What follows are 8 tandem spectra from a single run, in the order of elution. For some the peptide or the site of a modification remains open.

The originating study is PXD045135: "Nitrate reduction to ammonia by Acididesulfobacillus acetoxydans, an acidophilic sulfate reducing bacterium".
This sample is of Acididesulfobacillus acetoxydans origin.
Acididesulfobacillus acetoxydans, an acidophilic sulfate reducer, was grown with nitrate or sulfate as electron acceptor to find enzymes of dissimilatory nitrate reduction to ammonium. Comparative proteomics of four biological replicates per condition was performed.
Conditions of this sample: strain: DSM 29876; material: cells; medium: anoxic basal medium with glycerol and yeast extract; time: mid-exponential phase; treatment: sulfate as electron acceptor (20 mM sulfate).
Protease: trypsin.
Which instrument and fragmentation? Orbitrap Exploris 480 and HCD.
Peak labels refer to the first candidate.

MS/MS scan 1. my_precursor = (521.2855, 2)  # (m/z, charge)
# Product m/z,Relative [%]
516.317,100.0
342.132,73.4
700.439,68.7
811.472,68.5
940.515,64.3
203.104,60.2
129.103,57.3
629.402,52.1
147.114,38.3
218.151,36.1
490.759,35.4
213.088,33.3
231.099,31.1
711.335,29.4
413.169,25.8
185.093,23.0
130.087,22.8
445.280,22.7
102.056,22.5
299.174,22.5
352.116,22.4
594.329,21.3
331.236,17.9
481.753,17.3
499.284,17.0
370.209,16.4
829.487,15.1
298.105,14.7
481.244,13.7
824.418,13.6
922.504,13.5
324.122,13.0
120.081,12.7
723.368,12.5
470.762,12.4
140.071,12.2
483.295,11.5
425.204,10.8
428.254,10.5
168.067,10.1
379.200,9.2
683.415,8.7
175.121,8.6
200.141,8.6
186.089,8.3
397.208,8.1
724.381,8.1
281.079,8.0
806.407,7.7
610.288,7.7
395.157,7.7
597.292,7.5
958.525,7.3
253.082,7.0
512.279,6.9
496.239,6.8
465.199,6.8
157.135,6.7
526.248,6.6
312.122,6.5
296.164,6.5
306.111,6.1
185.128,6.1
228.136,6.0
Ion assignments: 147.11 y1 +K, 218.15 y2 +A, 331.24 y3 +L, 445.28 y4 +N, 516.32 y5 +A, 629.40 y6 +I, 700.44 y7 +A, 811.47 y8 +E(-18.01), 940.52 y9 +E, 470.76 y9²⁺, 231.10 b2 +TE, 342.13 b3 +E(-18.01), 413.17 b4 +A, 526.25 b5 +I, 597.29 b6 +A, 711.34 b7 +N, 824.42 b8 +L, 129.10 y1-H2O, 130.09 y1-NH3, 200.14 y2-H2O, 428.25 y4-NH3, 683.42 y7-NH3, 922.50 y9-H2O, 213.09 b2-H2O, 324.12 b3-H2O, 395.16 b4-H2O, 806.41 b8-H2O, 203.10 a2, 512.28 p-H2O²⁺, 157.14 internal AI-CO, 185.13 internal AI, 186.09 internal AN, 228.14 internal NL, 296.16 internal E(-18.01)AI, 299.17 internal IAN, 312.12 internal EE(-18.01)A, 370.21 internal AIAN, 425.20 internal EE(-18.01)AI, 102.06 immonium E
Interpretation: TEE(-18.01)AIANLAK
Certainty: leaning
Runners-up: TE(-18.01)EAIANLAK - doubtful
The peaks do not settle the modification site.
Species: Acididesulfobacillus acetoxydans
Measured neutral mass: 1040.556 Da

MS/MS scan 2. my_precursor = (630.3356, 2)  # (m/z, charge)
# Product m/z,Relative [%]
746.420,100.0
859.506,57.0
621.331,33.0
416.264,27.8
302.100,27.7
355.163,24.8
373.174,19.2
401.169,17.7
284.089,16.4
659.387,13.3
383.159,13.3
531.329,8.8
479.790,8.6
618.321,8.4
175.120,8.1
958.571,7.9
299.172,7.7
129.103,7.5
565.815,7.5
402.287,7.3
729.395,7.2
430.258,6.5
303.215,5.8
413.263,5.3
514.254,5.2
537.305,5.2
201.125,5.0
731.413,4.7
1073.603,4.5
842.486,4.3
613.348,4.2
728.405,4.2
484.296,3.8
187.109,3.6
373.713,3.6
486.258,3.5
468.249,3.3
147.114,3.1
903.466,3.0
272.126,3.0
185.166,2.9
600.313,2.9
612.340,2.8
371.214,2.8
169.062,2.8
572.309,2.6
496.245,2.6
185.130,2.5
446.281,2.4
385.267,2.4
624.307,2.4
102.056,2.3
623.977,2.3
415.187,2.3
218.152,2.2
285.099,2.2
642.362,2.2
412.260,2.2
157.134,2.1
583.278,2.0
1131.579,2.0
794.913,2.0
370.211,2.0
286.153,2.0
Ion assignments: 147.11 y1 +K, 303.22 y2 +R, 402.29 y3 +V, 531.33 y4 +E, 659.39 y5 +Q, 746.42 y6 +S, 373.71 y6²⁺, 859.51 y7 +I, 430.26 y7²⁺, 958.57 y8 +V, 479.79 y8²⁺, 1073.60 y9 +D, 537.31 y9²⁺, 565.82 y10²⁺ +G, 302.10 b3 +EGD, 401.17 b4 +V, 514.25 b5 +I, 129.10 y1-H2O, 642.36 y5-NH3, 728.41 y6-H2O, 729.40 y6-NH3, 842.49 y7-NH3, 169.06 b2-H2O, 284.09 b3-H2O, 383.16 b4-H2O, 496.25 b5-H2O, 583.28 b6-H2O, 102.06 a1, 373.17 a4, 486.26 a5, 621.33 p-H2O²⁺, 201.13 internal IS, 272.13 internal GDV
Interpretation: EGDVISQEVRK
Certainty: confident
Runners-up: nothing close
Cleavages seen: 10 of 10
Measured neutral mass: 1258.657 Da

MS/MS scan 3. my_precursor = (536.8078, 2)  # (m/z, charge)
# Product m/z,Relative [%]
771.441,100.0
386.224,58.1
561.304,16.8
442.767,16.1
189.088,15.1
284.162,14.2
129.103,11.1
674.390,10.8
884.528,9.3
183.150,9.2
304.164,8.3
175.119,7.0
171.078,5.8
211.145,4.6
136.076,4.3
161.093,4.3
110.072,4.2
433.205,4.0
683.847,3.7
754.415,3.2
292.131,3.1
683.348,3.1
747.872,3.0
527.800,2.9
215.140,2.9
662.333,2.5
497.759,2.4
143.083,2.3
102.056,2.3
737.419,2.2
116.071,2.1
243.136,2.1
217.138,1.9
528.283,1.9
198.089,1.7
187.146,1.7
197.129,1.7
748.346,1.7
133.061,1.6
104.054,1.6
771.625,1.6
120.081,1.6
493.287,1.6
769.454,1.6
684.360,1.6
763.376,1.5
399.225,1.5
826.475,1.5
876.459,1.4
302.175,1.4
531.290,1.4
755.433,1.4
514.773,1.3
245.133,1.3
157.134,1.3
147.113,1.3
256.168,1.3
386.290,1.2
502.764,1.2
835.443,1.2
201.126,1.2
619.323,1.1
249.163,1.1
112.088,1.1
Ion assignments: 175.12 y1 +R, 304.16 y2 +E, 433.21 y3 +E, 561.30 y4 +K, 674.39 y5 +I, 771.44 y6 +P, 386.22 y6²⁺, 884.53 y7 +L, 442.77 y7²⁺, 493.29 y8²⁺ +T, 189.09 b2 +ST, 302.18 b3 +L, 399.23 b4 +P, 769.45 b7 +IKE, 754.42 y6-NH3, 171.08 b2-H2O, 284.16 b3-H2O, 161.09 a2, 527.80 p-H2O²⁺, 183.15 internal LP-CO, 187.15 internal TL-CO, 197.13 internal TL-H2O, 211.15 internal LP, 215.14 internal TL, 102.06 immonium E, 112.09 immonium R-NH3
Interpretation: STLPIKEER
Certainty: confident
Runners-up: nothing close
Cleavages seen: 8 of 8
Species: Acididesulfobacillus acetoxydans
Measured neutral mass: 1071.601 Da

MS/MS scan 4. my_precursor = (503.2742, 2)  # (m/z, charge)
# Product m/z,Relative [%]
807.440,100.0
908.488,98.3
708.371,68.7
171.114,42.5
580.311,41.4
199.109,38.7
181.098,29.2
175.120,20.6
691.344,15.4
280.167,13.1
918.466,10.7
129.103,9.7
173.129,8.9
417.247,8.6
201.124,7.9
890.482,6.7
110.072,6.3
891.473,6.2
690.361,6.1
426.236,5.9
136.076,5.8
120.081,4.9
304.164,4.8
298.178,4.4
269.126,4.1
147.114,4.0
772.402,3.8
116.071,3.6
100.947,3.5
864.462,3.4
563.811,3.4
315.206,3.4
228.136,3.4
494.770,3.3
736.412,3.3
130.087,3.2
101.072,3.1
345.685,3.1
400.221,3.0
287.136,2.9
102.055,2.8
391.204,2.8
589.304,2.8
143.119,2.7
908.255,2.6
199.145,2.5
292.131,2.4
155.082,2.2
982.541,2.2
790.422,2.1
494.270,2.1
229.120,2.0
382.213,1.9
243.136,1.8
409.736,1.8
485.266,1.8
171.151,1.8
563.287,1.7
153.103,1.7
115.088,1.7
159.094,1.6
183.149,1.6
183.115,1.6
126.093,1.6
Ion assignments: 175.12 y1 +R, 304.16 y2 +E, 417.25 y3 +L, 580.31 y4 +Y, 708.37 y5 +Q, 807.44 y6 +V, 908.49 y7 +T, 199.11 b2 +PT, 298.18 b3 +V, 426.24 b4 +Q, 589.30 b5 +Y, 287.14 y2-NH3, 400.22 y3-NH3, 563.29 y4-NH3, 690.36 y5-H2O, 691.34 y5-NH3, 345.69 y5-H2O²⁺, 890.48 y7-H2O, 181.10 b2-H2O, 280.17 b3-H2O, 171.11 a2, 494.27 p-H2O²⁺, 173.13 internal TV-CO, 183.12 internal TV-H2O, 201.12 internal TV, 228.14 internal VQ, 243.14 internal LE, 292.13 internal QY, 101.07 immonium Q, 102.06 immonium E, 136.08 immonium Y
Interpretation: PTVQYLER
Certainty: confident
Runners-up: nothing close
Cleavages seen: 7 of 7
Species: Acididesulfobacillus acetoxydans
Measured neutral mass: 1004.534 Da

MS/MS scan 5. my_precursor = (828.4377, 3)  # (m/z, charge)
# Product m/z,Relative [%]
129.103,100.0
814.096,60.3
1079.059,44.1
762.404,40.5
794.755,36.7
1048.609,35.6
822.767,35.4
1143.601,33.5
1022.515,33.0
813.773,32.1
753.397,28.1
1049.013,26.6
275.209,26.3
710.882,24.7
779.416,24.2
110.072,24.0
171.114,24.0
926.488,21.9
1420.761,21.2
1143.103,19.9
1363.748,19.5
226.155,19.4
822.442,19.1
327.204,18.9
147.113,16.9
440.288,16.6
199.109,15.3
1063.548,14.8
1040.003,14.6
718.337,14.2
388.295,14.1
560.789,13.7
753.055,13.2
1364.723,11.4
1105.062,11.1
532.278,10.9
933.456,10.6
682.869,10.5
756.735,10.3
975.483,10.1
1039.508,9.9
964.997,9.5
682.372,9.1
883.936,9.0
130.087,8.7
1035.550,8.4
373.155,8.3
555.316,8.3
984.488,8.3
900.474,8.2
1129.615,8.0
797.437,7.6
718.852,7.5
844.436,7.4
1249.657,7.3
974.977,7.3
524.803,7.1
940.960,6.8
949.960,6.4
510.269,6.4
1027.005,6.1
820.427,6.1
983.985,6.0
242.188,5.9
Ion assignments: 147.11 y1 +K, 275.21 y2 +K, 388.30 y3 +I, 1048.61 y9, 524.80 y9²⁺, 1363.75 y11 +PW(+31.99), 682.37 y11²⁺, 1420.76 y12 +G, 710.88 y12²⁺, 779.42 y13²⁺ +H, 900.47 y15²⁺ +LE, 965.00 y16²⁺ +E, 1022.52 y17²⁺ +D, 1079.06 y18²⁺ +L, 1143.10 y19²⁺ +K, 762.40 y19³⁺, 794.76 y20³⁺ +P, 199.11 b2 +TP, 327.20 b3 +K, 440.29 b4 +L, 555.32 b5 +D, 797.44 b7 +EL, 926.49 b8 +E, 1063.55 b9 +H, 532.28 b9²⁺, 560.79 b10²⁺ +G, 883.94 b15²⁺, 933.46 b16²⁺ +V, 983.99 b17²⁺ +T, 1105.06 b19²⁺ +EI, 129.10 y1-H2O, 130.09 y1-NH3, 1249.66 y10-NH3, 974.98 b17-H2O²⁺, 975.48 b17-NH3²⁺, 1039.51 b18-H2O²⁺, 1040.00 b18-NH3²⁺, 171.11 a2, 1035.55 a9, 822.44 p-H2O³⁺, 822.77 p-NH3³⁺, 226.16 internal PK, 242.19 internal KL, 373.16 internal GPW(+31.99), 110.07 immonium H, 682.87 y11²⁺ iso1, 984.49 b17²⁺ iso1, 1143.60 y19²⁺ iso1
Interpretation: TPKLDELEHGPW(+31.99)PSFVTEIKK
Certainty: fairly confident
Runners-up: nothing close
Cleavages seen: 17 of 20
Species: Acididesulfobacillus acetoxydans
Measured neutral mass: 2482.291 Da

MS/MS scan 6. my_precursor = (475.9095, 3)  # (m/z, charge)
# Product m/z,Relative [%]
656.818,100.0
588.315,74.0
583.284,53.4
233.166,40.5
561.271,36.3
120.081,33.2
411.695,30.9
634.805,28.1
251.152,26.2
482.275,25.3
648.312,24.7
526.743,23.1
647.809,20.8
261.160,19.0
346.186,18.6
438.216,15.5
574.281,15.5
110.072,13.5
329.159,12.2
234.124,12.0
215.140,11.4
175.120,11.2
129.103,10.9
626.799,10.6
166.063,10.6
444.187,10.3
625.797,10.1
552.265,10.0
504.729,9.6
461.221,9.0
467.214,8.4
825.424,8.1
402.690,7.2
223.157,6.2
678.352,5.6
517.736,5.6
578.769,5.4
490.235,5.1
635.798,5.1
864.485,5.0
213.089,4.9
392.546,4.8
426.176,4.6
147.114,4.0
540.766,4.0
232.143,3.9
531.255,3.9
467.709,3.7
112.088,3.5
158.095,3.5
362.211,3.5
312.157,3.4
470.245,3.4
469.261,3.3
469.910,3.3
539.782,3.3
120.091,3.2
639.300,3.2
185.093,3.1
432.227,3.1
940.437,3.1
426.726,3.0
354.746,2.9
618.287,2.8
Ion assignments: 175.12 y1 +R, 232.14 y2 +G, 346.19 y3 +N, 411.70 y7²⁺, 526.74 y9²⁺ +TE, 583.28 y10²⁺ +I, 656.82 y11²⁺ +F, 438.22 y11³⁺, 261.16 b2 +IF, 158.10 y1-NH3, 329.16 y3-NH3, 402.69 y7-H2O²⁺, 467.21 y8-H2O²⁺, 467.71 y8-NH3²⁺, 517.74 y9-H2O²⁺, 574.28 y10-H2O²⁺, 647.81 y11-H2O²⁺, 648.31 y11-NH3²⁺, 233.17 a2, 469.91 p-H2O³⁺, 215.14 internal IT, 362.21 internal FIT, 112.09 immonium R-NH3, 120.08 immonium F, 470.25 p-H2O³⁺ iso1
Interpretation: IFITEPLLDNGR with a calcium ion in place of two protons (+37.947 Da); the site is not settled
Certainty: fairly confident
Runners-up: nothing close
Species: Acididesulfobacillus acetoxydans
Measured neutral mass: 1424.707 Da

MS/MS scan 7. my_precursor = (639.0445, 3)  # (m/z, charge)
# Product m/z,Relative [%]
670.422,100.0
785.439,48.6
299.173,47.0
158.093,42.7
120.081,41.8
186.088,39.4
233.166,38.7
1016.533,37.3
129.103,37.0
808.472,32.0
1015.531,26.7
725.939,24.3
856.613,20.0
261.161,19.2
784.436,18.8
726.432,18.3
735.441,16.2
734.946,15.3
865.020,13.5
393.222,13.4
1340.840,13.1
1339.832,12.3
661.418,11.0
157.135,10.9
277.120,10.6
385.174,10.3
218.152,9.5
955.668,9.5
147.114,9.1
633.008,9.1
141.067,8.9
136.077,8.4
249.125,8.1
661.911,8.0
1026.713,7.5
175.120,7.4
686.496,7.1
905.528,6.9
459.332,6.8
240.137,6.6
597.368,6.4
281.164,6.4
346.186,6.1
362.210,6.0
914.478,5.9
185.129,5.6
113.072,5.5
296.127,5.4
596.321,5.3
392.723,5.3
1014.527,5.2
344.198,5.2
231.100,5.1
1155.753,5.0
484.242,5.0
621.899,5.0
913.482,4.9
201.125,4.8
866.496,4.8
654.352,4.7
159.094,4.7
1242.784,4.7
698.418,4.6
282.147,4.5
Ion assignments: 147.11 y1 +K, 218.15 y2 +A, 459.33 y4 +KI, 686.50 y6 +VK, 856.61 y8 +GI, 955.67 y9 +V, 1026.71 y10 +A, 1155.75 y11 +E, 1242.78 y12 +S, 621.90 y12²⁺, 1339.83 y13 +P, 670.42 y13²⁺, 734.95 y14²⁺ +E, 808.47 y15²⁺ +F, 865.02 y16²⁺ +L, 186.09 b2 +NA, 299.17 b3 +L, 129.10 y1-H2O, 201.13 y2-NH3, 661.42 y13-H2O²⁺, 661.91 y13-NH3²⁺, 725.94 y14-H2O²⁺, 726.43 y14-NH3²⁺, 281.16 b3-H2O, 282.15 b3-NH3, 158.09 a2, 157.14 internal AL-CO, 185.13 internal AL, 233.17 internal LF-CO, 249.13 internal FE-CO, 261.16 internal LF, 277.12 internal FE, 385.17 internal PSEA, 484.24 internal PSEAV, 120.08 immonium F, 159.09 a2 iso1, 735.44 y14²⁺ iso1, 1340.84 y13 iso1
Interpretation: NALFEPSEAVGIVKKIAK with an M+1 precursor
Certainty: confident
Runners-up: nothing close
Cleavages seen: 13 of 17
Species: Acididesulfobacillus acetoxydans
Measured neutral mass: 1914.112 Da (M+1 peak)

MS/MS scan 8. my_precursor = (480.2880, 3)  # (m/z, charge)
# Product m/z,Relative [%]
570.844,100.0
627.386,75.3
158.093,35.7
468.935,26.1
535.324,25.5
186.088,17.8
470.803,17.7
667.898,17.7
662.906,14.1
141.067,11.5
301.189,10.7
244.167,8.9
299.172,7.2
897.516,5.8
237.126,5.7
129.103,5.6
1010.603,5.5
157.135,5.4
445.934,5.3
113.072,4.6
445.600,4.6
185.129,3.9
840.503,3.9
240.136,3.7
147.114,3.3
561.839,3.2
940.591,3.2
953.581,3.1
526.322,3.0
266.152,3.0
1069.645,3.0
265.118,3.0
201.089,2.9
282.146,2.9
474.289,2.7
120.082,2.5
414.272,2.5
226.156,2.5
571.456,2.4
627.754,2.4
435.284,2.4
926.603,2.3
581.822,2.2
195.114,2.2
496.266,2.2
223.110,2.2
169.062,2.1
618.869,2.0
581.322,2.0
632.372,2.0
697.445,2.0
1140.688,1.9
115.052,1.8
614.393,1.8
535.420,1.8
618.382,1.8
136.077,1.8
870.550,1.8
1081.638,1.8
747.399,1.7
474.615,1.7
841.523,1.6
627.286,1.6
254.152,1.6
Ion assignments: 147.11 y1 +K, 244.17 y2 +P, 301.19 y3 +G, 414.27 y4 +L, 614.39 y6 +VT, 435.28 y8²⁺ +VR, 940.59 y9 +A, 470.80 y9²⁺, 1069.65 y10 +E, 535.32 y10²⁺, 1140.69 y11 +A, 570.84 y11²⁺, 627.39 y12²⁺ +L, 662.91 y13²⁺ +A, 186.09 b2 +NA, 299.17 b3 +L, 129.10 y1-H2O, 226.16 y2-H2O, 526.32 y10-H2O²⁺, 561.84 y11-H2O²⁺, 618.38 y12-H2O²⁺, 618.87 y12-NH3²⁺, 169.06 b2-NH3, 282.15 b3-NH3, 158.09 a2, 474.29 p-H2O³⁺, 474.62 p-NH3³⁺, 157.14 internal AL-CO, 185.13 internal AL, 201.09 internal AE
Interpretation: NALAEAVRVTLGPK
Certainty: confident
Runners-up: nothing close
Cleavages seen: 11 of 13
Species: Acididesulfobacillus acetoxydans
Measured neutral mass: 1437.842 Da